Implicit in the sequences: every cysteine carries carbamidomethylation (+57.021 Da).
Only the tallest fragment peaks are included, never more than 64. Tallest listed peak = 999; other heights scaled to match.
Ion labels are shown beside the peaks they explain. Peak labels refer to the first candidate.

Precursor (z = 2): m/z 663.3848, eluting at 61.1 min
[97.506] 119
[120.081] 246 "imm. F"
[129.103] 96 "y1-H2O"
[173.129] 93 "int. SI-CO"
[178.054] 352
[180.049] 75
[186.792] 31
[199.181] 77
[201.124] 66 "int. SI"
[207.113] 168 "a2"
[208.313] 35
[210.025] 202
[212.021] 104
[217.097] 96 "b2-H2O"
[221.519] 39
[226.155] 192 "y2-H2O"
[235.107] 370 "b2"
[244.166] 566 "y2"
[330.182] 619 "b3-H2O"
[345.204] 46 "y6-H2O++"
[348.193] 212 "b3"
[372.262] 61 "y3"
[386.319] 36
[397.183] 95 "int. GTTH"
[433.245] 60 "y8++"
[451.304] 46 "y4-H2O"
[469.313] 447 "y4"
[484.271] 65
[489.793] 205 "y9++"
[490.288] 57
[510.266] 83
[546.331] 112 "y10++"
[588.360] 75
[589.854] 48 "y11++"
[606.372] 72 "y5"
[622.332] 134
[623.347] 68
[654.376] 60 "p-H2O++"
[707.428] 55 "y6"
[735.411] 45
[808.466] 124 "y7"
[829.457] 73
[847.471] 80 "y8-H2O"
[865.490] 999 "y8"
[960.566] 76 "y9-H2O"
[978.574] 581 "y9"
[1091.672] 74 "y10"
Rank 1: FSILGTTHPKPK (high, 99%)
Chemical formula: C62H100N16O16
Theoretical neutral mass: 1324.7503 Da
Precursor error: +3.6 ppm
Backbone bonds with an ion: 10 of 11
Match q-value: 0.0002
Precursor neutral mass: 1324.755 Da
Stretches of unproven order: P11-K12

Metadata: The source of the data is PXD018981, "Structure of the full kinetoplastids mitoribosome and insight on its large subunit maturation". Organisms in this study: Leishmania tarentolae and Trypanosoma cruzi cruzi. The protease here was trypsin. Mass spectrometer used: Q Exactive.